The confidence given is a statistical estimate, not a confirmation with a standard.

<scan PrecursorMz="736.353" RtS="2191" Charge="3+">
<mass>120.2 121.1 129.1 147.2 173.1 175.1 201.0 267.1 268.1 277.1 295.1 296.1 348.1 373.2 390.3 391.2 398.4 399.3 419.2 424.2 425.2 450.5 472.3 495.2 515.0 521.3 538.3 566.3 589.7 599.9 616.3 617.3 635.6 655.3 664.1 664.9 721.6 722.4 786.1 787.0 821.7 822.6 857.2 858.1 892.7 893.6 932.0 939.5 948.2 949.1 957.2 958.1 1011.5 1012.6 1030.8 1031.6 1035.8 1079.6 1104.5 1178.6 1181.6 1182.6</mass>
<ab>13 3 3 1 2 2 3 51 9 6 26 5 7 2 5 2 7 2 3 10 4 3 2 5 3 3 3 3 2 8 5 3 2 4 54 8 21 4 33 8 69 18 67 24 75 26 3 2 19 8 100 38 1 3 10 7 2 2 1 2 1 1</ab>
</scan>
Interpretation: FFEAAAEDGAGLQRQPETGGR
Posterior probability: 99%
Mods: none; Molecular formula: C94H143N29O33; Monoisotopic mass: 2206.0403 Da; Matched intensity: 73%; Residues whose order the peaks leave open: G11-L12, Q13-Q15, P16-E17, T18-G20
Assigned peaks:
175.1 → y1
390.3 → y4
616.3 → y6
515.0 → y9^2
599.9 → y11^2
635.6 → y12^2
664.1 → y13^2
721.6 → y14^2
786.1 → y15^2
821.7 → y16^2
857.2 → y17^2
892.7 → y18^2
957.2 → y19^2
1030.8 → y20^2
295.1 → b2
424.2 → b3
495.2 → b4
566.3 → b5
948.2 → y19-H2O^2
277.1 → b2-H2O
267.1 → a2
538.3 → a5
120.2 → F immonium
425.2 → b3 isotope
617.3 → y6 isotope

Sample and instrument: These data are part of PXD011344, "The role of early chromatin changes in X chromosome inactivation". Species of origin: Mus musculus. Nuclear extracts, anti-FLAG M2 magnetic bead IP, on-bead trypsin/LysC digestion, C18 StageTip desalting; nano-LC on 50 cm C18 column, 100 min gradient, Orbitrap Fusion with HCD fragmentation and ion trap MS2; label-free quantification. Experimental condition: strain: TX1072 female embryonic stem cell line or derived clone; material: embryonic stem cell nuclear extract; extract: anti-FLAG immunoprecipitation, on-bead digest. The proteins underwent trypsin digestion. Spectra were acquired by HCD fragmentation; the instrument was Orbitrap Fusion. Low-resolution MS/MS; allow 0.5 m/z on fragment masses.